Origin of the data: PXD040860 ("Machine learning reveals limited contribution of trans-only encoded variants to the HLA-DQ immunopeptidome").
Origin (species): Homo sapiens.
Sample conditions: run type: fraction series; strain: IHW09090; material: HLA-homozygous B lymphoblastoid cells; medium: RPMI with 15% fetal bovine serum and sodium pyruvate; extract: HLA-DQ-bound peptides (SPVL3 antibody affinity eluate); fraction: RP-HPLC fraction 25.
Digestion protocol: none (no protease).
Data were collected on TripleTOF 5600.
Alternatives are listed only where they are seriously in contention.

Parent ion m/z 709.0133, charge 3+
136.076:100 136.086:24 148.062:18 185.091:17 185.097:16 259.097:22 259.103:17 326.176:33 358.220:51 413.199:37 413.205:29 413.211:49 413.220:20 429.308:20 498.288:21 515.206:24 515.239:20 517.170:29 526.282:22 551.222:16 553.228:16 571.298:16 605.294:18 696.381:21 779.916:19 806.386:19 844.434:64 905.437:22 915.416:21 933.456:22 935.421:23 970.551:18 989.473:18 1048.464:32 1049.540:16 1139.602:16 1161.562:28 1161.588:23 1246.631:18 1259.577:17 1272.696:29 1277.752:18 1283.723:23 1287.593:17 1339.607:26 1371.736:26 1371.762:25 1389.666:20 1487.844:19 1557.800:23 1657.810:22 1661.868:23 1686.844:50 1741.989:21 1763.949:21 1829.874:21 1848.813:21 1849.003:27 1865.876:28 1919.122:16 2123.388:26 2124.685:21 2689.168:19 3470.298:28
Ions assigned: 136.076 imm. Y, 148.062 y1, 185.091 b2, 259.097 y2-NH3, 326.176 internal PID, 413.205 b4, 498.288 a5, 526.282 b5, 905.437 y15-H2O++, 989.473 b17++, 1272.696 b11, 1371.736 b12, 1557.800 b14, 1686.844 b15
Proposed peptides:
  SPIDILDQYARVGEEYQE (90%)
Mods: none
Molecular formula: C93H141N23O34
Matched intensity: 27%
Backbone bonds with an ion: 8 of 17
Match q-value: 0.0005
Source protein: Receptor-type tyrosine-protein phosphatase gamma (PTPRG, P23470)
Protein's organism: Homo sapiens
Observed mass: 2124.018 Da
Order not fixed by the main ion series: S1-P2, I3-D4, L6-R11, G13-E14, Y16-Q17